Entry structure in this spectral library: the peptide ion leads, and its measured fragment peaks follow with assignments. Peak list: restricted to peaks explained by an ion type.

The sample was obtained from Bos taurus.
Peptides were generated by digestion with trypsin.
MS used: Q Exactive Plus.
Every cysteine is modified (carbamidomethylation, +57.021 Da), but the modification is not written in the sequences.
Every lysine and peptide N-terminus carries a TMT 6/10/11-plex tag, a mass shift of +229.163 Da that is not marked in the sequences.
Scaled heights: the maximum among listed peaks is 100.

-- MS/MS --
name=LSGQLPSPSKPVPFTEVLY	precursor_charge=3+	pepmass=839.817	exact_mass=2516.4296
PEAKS
m_z=101.071, intensity=10, ion=imm. Q
m_z=102.055, intensity=9, ion=imm. E
m_z=120.081, intensity=43, ion=imm. F
m_z=136.076, intensity=35, ion=imm. Y
m_z=157.097, intensity=9, ion=PS-CO internal
m_z=169.133, intensity=11, ion=PV-CO internal
m_z=182.080, intensity=18, ion=y1
m_z=185.092, intensity=16, ion=PS internal
m_z=197.128, intensity=7, ion=PV internal
m_z=203.102, intensity=7, ion=TE-CO internal
m_z=217.133, intensity=25, ion=PF-CO internal
m_z=230.170, intensity=100, ion=intact tag
m_z=231.096, intensity=19, ion=TE internal
m_z=245.128, intensity=28, ion=PF internal
m_z=295.164, intensity=25, ion=y2
m_z=315.259, intensity=9, ion=a1
m_z=328.165, intensity=28, ion=PFT-H2O internal
m_z=330.164, intensity=7, ion=TEV internal
m_z=343.253, intensity=16, ion=b1
m_z=346.174, intensity=16, ion=PFT internal
m_z=430.287, intensity=11, ion=b2
m_z=475.216, intensity=20, ion=PFTE internal
m_z=487.307, intensity=9, ion=b3
m_z=574.285, intensity=8, ion=PFTEV internal
m_z=587.373, intensity=13, ion=a4
m_z=615.365, intensity=81, ion=b4
m_z=700.452, intensity=13, ion=a5
m_z=718.431, intensity=7, ion=b10-H2O++
m_z=726.434, intensity=13, ion=PSPSK internal
m_z=727.442, intensity=75, ion=b10++
m_z=728.449, intensity=86, ion=b5
m_z=775.966, intensity=11, ion=b11++
m_z=825.502, intensity=80, ion=b6
m_z=912.535, intensity=15, ion=b7
m_z=947.560, intensity=12, ion=b14++
m_z=998.089, intensity=7, ion=b15++
m_z=1062.609, intensity=37, ion=b16++
m_z=1112.137, intensity=12, ion=b17++
Match probability: 99%

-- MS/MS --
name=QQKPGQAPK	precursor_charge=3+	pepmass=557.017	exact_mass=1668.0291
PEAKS
m_z=230.170, intensity=100, ion=intact tag
m_z=330.232, intensity=15, ion=a1
m_z=358.228, intensity=19, ion=b1
m_z=376.275, intensity=17, ion=y1
m_z=422.275, intensity=23, ion=b3++
m_z=473.327, intensity=49, ion=y2
m_z=486.285, intensity=16, ion=b2
m_z=544.367, intensity=9, ion=y3
m_z=551.340, intensity=6, ion=precursor-NH3+++
m_z=563.341, intensity=18, ion=b6++
m_z=598.858, intensity=10, ion=b7++
m_z=656.403, intensity=5, ion=y8++
m_z=826.498, intensity=26, ion=y6
Match probability: 99%